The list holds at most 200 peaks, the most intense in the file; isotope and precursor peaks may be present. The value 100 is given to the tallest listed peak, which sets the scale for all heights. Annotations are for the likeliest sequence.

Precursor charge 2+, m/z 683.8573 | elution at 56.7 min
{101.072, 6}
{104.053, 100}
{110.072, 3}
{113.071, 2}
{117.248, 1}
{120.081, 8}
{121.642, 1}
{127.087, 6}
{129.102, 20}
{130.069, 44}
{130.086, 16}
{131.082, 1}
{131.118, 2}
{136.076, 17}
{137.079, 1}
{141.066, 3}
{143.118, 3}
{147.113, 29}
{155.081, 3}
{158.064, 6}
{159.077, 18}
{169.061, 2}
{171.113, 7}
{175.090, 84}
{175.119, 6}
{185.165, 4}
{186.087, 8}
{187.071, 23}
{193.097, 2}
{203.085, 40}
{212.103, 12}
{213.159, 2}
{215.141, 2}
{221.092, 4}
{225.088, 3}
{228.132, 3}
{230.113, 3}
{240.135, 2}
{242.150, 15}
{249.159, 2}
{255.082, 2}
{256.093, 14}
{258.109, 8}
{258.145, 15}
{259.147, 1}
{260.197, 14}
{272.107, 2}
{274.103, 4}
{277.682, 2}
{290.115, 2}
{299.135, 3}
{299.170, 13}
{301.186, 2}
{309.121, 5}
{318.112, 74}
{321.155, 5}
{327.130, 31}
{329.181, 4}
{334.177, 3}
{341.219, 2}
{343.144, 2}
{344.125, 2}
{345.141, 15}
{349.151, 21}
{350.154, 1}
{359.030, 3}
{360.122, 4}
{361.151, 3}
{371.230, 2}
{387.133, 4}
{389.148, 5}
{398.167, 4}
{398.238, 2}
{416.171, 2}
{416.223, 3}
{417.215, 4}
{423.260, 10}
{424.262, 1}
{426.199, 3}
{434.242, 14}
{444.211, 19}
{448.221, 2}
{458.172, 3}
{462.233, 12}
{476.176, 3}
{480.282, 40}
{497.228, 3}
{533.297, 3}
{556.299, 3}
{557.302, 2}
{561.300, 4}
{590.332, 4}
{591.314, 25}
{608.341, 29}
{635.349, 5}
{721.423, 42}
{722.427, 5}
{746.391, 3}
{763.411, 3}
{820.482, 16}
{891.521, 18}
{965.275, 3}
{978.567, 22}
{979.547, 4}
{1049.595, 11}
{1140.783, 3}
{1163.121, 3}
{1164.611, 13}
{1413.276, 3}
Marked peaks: 147.113 y1, 260.197 y2, 423.260 y3, 480.282 y4, 608.341 y5, 721.423 y6, 820.482 y7, 891.521 y8, 978.567 y9, 1049.595 y10, 1164.611 y11, 203.085 b2, 318.112 b3, 389.148 b4, 476.176 b5, 129.102 y1-H2O, 130.086 y1-NH3, 591.314 y5-NH3, 458.172 b5-H2O, 175.090 a2, 290.115 a3, 361.151 a4, 131.082 internal AS-CO, 141.066 internal AS-H2O, 143.118 internal AV-CO, 159.077 internal AS, 171.113 internal AV, 185.165 internal VI-CO, 186.087 internal QG, 187.071 internal AD, 193.097 internal GY-CO, 212.103 internal ASA-H2O, 213.159 internal VI, 221.092 internal GY, 230.113 internal ASA, 240.135 internal SAV-H2O, 242.150 internal IQ, 256.093 internal DAS-H2O, 258.109 internal ADA, 258.145 internal SAV, 274.103 internal DAS, 299.170 internal IQG, 329.181 internal ASAV, 334.177 internal GYI, 341.219 internal VIQ, 345.141 internal ADAS, 349.151 internal QGY, 371.230 internal SAVI, 398.238 internal VIQG, 462.233 internal IQGY, 101.072 imm(Q), 104.053 imm(M), 136.076 imm(Y), 137.079 imm(Y) isotope, 259.147 internal SAV isotope, 350.154 internal QGY isotope, 424.262 y3 isotope, 722.427 y6 isotope
Candidate sequences:
* MADASAVIQGYIK	0.99
PTMs: none; Theoretical neutral mass: 1365.6962 Da; Cleavages seen: 11 of 12; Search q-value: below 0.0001; Precursor neutral mass: 1365.700 Da; Stretches of unproven order: M1-A2

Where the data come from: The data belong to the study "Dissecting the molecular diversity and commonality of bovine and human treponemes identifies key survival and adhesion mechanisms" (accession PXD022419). Experimental condition: material: cell pellet. Digestion of the proteins employed trypsin. Spectra were acquired on Q Exactive.